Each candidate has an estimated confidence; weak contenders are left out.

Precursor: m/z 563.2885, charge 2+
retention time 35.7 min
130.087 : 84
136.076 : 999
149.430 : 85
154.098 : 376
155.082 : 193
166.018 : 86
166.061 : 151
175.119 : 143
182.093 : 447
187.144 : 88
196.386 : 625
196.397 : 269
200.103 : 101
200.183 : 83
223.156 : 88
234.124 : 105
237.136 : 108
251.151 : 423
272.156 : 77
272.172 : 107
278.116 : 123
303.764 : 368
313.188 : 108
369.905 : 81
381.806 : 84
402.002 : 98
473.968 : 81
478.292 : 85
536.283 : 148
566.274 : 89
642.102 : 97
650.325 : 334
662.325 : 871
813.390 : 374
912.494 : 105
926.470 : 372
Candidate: AQLTGGNPDPR, probability 90%
Modifications: none | Elemental formula: C46H76N16O17 | Bond coverage: 4 of 10 | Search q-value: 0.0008 | Precursor neutral mass: 1124.562 Da | Order not fixed by the main ion series: A1-Q2, T4-D9
Fragment assignments: 175.119: y1, 182.093: b2-H2O, 200.103: b2, 272.172: y2, 313.188: b3, 813.390: y8, 926.470: y9

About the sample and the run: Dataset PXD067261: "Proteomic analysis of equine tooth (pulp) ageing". Source organism: Equus caballus. Conditions of this sample: material: dental pulp of cheek tooth; extract: guanidine hydrochloride extract. Protein cleavage by trypsin. Data acquired on Q Exactive HF.